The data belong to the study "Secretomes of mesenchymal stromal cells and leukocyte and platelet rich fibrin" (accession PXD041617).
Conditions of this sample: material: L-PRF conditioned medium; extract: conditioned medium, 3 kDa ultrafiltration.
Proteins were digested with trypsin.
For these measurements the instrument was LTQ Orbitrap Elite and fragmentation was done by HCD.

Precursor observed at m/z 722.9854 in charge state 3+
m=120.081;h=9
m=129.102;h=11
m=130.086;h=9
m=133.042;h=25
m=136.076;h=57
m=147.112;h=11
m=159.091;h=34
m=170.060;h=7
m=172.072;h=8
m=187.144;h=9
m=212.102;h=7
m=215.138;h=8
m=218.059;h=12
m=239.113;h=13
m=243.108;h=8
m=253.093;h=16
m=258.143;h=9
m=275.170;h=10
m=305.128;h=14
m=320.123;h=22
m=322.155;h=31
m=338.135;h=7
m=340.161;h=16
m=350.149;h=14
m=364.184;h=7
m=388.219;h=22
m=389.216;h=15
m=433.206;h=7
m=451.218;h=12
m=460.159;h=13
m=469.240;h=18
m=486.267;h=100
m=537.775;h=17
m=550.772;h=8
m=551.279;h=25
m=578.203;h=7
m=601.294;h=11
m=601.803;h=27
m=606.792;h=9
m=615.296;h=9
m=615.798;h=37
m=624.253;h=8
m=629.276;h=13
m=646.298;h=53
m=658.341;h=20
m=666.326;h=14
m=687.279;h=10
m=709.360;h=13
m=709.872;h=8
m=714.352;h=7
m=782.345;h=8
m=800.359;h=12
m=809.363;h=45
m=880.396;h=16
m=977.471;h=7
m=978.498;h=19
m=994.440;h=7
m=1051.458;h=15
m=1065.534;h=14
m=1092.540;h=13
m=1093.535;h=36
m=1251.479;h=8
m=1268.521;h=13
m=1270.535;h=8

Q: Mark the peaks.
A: 147.112 y1 | 275.170 y2 | 389.216 y3 | 486.267 y4 | 646.298 y5 | 809.363 y6 | 880.396 y7 | 994.440 y8 | 1051.458 y9 | 1268.521 y11 | 350.149 b2 | 687.279 b5 | 800.359 b6 | 129.102 y1-H2O | 130.086 y1-NH3 | 258.143 y2-NH3 | 469.240 y4-NH3 | 629.276 y5-NH3 | 1251.479 y11-NH3 | 782.345 b6-H2O | 1270.535 b11-NH3 | 322.155 a2 | 172.072 int(GN) | 212.102 int(PN) | 218.059 int(GC[+57.0215]) | 243.108 int(NQ) | 320.123 int(YSS-H2O) | 338.135 int(YSS) | 340.161 int(PNQ) | 364.184 int(SYL) | 451.218 int(SSYL) | 133.042 Imm-C(cam) | 136.076 Imm-Y | 159.091 Imm-W

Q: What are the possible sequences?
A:
1. WYSSYLVGC[+57.0215]GNAYC[+57.0215]PNQK, secure, 99%